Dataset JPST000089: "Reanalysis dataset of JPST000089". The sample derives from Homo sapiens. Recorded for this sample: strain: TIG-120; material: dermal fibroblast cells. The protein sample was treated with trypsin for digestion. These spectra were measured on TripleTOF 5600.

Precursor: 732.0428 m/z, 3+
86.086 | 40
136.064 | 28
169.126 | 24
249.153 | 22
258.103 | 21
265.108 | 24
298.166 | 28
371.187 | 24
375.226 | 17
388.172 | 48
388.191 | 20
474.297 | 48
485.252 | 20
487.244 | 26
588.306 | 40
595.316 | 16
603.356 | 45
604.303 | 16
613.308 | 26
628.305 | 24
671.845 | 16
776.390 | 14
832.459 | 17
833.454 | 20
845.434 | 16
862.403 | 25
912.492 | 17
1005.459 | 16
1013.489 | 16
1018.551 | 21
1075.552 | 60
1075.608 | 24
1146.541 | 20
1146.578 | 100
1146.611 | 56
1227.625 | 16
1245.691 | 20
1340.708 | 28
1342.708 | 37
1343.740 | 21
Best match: [Gln->pyro-Glu]-QYLVTYTPVAGGETQEVTVR, probability 0.90
PTMs: cyclisation to pyroglutamate on the N-terminus
Formula: C98H152N24O33
Calculated mass: 2193.0954 Da
Error: +5.1 ppm
Backbone bonds with an ion: 8 of 19
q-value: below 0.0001
Protein's organism: Homo sapiens
Measured neutral mass: 2193.107 Da
Order not fixed by the main ion series: Q1-L3, V4-T5, Y6-T7, P8-V9, G11-E13, T14-Q15, V17-R20
Assigned peaks:
m/z 1146.578: y11
m/z 1075.552: y10
m/z 474.297: y4
m/z 603.356: y5
m/z 588.306: b5
m/z 1342.708: y13
m/z 388.191: b3
m/z 832.459: y7
m/z 1227.625: y12-H2O
m/z 671.845: y13++
m/z 845.434: y16-H2O++